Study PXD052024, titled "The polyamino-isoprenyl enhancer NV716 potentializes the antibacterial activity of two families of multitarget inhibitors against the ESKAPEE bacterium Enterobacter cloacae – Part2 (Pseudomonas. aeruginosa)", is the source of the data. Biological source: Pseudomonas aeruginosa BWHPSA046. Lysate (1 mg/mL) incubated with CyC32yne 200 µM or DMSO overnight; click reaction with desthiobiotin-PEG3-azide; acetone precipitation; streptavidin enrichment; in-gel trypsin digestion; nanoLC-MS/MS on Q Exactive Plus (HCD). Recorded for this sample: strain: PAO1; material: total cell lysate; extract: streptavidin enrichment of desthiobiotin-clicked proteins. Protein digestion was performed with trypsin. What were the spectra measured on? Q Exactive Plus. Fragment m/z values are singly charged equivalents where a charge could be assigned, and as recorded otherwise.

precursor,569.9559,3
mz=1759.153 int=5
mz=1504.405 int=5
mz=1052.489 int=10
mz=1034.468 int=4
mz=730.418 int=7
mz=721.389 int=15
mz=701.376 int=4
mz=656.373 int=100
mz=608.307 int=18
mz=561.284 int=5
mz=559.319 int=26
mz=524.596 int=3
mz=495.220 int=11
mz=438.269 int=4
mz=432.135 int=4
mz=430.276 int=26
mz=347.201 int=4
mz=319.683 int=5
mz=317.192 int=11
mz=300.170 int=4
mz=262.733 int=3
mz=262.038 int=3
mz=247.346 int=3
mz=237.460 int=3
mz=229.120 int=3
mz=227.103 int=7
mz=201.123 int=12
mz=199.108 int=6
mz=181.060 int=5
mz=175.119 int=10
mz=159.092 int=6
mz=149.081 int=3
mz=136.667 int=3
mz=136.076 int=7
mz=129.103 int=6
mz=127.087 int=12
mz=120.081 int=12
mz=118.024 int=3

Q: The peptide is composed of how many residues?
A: It contains 15 residues.

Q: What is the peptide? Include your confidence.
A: DLEHLLESDPELAAR (99%)

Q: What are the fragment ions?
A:
- y1, 175.119
- internal PE-CO, 199.108
- a2, 201.123
- internal PE, 227.103
- b2, 229.120
- y3-NH3, 300.170
- y3, 317.192
- y6-H2O++, 319.683
- y4, 430.276
- b4, 495.220
- y5, 559.319
- b5, 608.307
- y6, 656.373
- b6, 721.389
- b9-H2O, 1034.468
- b9, 1052.489

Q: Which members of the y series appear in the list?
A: y1, y3, y4, y5 and y6.

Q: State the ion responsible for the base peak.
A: m/z 656.373 = y6; the last 6 residues (PELAAR), charge 1+.

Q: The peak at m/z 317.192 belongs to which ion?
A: The ion y3 gives the peak at m/z 317.192; it corresponds to the last 3 residues (AAR), charge 1+.